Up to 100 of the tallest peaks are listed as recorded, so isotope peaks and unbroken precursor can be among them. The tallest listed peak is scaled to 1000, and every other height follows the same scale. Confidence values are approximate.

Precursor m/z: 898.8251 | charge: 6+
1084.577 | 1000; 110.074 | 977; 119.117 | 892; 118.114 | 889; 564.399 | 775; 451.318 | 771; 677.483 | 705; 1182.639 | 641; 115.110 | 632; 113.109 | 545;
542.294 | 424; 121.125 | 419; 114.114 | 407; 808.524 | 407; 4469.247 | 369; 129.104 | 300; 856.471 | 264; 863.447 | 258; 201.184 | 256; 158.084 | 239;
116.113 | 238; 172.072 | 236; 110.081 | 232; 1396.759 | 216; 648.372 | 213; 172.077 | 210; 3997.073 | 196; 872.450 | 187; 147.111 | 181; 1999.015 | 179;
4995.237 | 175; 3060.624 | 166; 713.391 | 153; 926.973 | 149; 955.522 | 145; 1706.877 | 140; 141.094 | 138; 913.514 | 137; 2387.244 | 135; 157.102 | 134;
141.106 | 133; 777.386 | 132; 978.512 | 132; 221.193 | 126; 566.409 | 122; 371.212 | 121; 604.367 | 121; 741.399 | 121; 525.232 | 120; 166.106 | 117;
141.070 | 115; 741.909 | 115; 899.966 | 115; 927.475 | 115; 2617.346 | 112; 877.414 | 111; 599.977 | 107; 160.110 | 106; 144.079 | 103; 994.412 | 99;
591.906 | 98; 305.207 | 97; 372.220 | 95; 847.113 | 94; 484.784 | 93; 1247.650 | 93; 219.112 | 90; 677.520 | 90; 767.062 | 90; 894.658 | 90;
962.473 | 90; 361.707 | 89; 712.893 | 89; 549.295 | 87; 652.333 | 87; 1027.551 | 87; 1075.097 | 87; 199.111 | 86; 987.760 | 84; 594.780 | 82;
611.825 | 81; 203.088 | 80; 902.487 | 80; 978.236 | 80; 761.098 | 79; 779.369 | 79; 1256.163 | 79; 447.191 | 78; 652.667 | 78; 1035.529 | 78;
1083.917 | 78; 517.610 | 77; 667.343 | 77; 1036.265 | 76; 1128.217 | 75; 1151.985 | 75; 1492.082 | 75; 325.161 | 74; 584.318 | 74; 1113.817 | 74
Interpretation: (+304.21)-LGEHNIDVLEGNEQFINAAK(+304.21)IITHPNFNGNTLDNDIMLIK(+304.21)
Probability: 90%
Chemical formula: C218[13C]21H384N63[15N]3O72S | Theoretical neutral mass: 5386.8752 Da | Precursor mass error: +5.9 ppm | Intensity explained: 47% | Bonds covered: 13 of 39 | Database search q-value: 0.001 | Taxon: Sus scrofa | Observed mass: 5386.907 Da
Peak identities: imm H 110.074; tag reporter 119.117; tag reporter 118.114; y2 564.399; y1 451.318; y3 677.483; b8 1182.639; tag reporter 115.110; tag reporter 113.109; b7 2+ 542.294; tag reporter 114.114; y4 808.524; tag reporter 116.113; b9 2+ 648.372; b10 2+ M+1 713.391; b14 2+ 926.973; b13-H2O 1706.877; b4 2+ 371.212; b3 604.367; b11 2+ 741.399; b14 2+ M+1 927.475; b6 2+ 484.784; b10 2+ 712.893

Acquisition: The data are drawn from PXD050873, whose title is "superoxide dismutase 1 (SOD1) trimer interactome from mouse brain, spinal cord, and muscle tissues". organism=Mus musculus. The sample: genotype: wild type; material: skeletal muscle; extract: bead-bound proteins from SOD1 pull-down. Protease: trypsin. Measurements were performed with 5800 TOF/TOF as the instrument.